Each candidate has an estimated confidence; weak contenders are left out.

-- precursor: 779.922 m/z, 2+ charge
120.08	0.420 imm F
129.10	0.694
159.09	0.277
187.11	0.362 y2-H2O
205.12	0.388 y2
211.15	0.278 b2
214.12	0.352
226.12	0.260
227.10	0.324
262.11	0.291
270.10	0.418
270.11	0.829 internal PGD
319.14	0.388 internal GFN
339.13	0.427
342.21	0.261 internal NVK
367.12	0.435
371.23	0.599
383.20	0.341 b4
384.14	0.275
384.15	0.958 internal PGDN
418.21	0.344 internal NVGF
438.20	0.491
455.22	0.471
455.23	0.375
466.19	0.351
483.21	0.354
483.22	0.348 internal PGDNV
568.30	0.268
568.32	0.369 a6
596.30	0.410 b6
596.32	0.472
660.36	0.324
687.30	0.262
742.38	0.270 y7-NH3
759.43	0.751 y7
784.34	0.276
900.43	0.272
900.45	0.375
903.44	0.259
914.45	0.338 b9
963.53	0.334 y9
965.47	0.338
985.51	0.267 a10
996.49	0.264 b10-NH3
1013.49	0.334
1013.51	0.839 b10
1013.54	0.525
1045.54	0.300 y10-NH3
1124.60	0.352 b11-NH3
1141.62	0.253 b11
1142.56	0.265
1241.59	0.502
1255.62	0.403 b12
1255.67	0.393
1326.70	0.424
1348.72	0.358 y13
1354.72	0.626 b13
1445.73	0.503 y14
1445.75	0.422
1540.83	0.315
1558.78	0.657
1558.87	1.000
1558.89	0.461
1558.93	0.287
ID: LPGDNVGFNVKNVSV
Estimated confidence: secure
Lower-ranked matches: -
Modified residues: none; Elemental formula: C69H111N19O22; Calculated mass: 1557.8151 Da; Explained intensity: 44%; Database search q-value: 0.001

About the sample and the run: Organism: Homo sapiens. Conditions of this sample: run type: fraction series; strain: IHW09100; material: HLA-homozygous B lymphoblastoid cells; medium: RPMI with 15% fetal bovine serum and sodium pyruvate; extract: HLA-DQ-bound peptides (SPVL3 antibody affinity eluate); fraction: RP-HPLC fraction 22. Enzyme: none (no digestion step). Acquisition instrument: TripleTOF 5600.